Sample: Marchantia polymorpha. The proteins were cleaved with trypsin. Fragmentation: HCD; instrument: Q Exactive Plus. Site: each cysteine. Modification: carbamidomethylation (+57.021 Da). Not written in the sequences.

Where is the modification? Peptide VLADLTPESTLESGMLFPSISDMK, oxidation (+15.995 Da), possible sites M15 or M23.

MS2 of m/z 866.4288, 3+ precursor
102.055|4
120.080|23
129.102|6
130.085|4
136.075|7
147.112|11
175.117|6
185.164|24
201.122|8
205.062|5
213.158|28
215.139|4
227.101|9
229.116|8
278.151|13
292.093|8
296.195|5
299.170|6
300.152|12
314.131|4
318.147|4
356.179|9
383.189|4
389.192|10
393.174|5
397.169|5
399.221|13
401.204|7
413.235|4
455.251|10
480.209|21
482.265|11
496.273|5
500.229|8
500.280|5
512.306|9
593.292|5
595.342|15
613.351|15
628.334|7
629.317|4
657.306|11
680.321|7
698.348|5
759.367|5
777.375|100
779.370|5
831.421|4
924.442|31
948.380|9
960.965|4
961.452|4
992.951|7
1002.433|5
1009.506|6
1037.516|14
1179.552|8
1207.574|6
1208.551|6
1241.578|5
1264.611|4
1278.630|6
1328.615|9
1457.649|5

The modification is located at M15, i.e. VLADLTPESTLESGM(+15.99)LFPSISDMK. A modification at M15 accounts for y_4 at 480.209, y_8 at 924.442 and y_9 at 1037.516, whereas one at M23 does not.

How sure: very high
Peak annotations: y_1 +K 147.112, y_2 +M 278.151, y_3 +D 393.174, y_4 +S 480.209, y_5 +I 593.292, y_6 +S 680.321, y_7 +P 777.375, y_7++ 389.192, y_8 +F 924.442, y_9 +L 1037.516, y_11 +GM(+15.99) 1241.578, y_12 +S 1328.615, y_13 +E 1457.649, y_18++ 992.951, b_2 +VL 213.158, b_4 +AD 399.221, b_5 +L 512.306, b_6 +T 613.351, y_1-H2O 129.102, y_1-NH3 130.085, y_7-H2O 759.367, y_12-CH4SO 1264.611, y_18-CH4SO++ 960.965, b_6-H2O 595.342, b_10-H2O 1009.506, a_2 185.164, int. SI 201.122, int. GM(+15.99) 205.062, int. LT 215.139, int. PE 227.101, int. DL 229.116, int. SGM(+15.99) 292.093, int. LAD 300.152, int. PES 314.131, int. GM(+15.99)L 318.147, int. LADL 413.235, int. PSISD 500.229, int. PESTLE 657.306, E immonium 102.055, F immonium 120.080